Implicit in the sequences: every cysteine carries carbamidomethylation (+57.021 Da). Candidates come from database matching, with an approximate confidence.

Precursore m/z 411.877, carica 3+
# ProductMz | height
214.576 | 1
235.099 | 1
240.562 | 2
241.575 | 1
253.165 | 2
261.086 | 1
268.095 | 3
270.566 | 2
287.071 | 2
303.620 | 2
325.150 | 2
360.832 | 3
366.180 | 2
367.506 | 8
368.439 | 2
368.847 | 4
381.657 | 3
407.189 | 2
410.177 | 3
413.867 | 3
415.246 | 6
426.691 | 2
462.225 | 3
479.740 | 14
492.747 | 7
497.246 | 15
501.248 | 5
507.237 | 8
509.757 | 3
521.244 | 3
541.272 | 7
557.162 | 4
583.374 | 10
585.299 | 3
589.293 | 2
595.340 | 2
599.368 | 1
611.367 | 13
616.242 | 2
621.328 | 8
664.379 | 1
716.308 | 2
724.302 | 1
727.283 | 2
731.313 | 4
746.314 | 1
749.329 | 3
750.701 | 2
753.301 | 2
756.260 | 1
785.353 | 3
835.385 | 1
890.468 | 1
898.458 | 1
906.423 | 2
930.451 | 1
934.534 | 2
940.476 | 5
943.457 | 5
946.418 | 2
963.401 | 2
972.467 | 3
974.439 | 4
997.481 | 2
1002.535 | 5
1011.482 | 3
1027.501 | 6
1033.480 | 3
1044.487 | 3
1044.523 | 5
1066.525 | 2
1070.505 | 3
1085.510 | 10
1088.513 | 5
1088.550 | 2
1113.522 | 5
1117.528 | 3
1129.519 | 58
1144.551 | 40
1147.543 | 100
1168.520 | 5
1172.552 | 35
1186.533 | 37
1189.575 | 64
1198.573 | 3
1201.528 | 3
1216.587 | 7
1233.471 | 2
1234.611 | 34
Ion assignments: no ion series assigned
Potential peptides: not identified
Measured neutral mass: 1232.609 Da

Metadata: The origin of the sample is Homo sapiens. The sample: strain: Caco-2; material: cells. The protease used was trypsin. The peptides were measured on Q Exactive. Fragments with a clear isotope pattern were recalculated as singly charged ions.